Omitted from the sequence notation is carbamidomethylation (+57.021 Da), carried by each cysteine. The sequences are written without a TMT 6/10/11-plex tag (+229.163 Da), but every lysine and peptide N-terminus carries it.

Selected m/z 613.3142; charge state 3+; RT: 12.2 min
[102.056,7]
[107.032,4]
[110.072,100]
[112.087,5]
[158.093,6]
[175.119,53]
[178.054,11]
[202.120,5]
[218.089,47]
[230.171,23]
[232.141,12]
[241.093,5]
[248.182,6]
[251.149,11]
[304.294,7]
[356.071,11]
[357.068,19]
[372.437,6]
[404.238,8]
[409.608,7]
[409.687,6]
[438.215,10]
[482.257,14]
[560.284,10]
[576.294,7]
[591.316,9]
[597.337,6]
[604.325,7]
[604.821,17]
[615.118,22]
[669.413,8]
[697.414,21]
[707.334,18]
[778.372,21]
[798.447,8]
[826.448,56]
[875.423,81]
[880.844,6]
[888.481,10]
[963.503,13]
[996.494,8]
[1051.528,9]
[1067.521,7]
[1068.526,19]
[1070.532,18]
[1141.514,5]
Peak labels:
- immonium E, 102.056
- immonium H, 110.072
- immonium R-NH3, 112.087
- y1-NH3+, 158.093
- y1+, 175.119
- whole tag, 230.171
- b2+, 404.238
- y9++, 438.215
- b7++, 482.257
- int PPVEH, 560.284
- a5+, 669.413
- b5+, 697.414
- y7+, 707.334
- y8+, 778.372
- b6+, 826.448
- y9+, 875.423
- b7+, 963.503
- y11+, 1141.514
ID: SSPPVEHPAGTSTADR [fairly high]
Modified residues: only the fixed ones | Formula: C74[13C]4H125N22[15N]O28 | Calculated monoisotopic mass: 1836.9169 Da | Intensity explained: 60% | Bond coverage: 7 of 15 | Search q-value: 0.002 | Protein match: Ankycorbin (Rai14, Q5U312) | Location: 411-426 | Taxon: Rattus norvegicus

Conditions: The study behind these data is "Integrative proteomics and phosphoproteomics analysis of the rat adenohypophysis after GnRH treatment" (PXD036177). Sample species: Rattus norvegicus. The sample: material: adenohypophysis; multiplexed conditions: negative control and GnRH (gonadorelin) treated. The protease here was trypsin. Acquisition details: instrument Q Exactive HF, fragmentation HCD.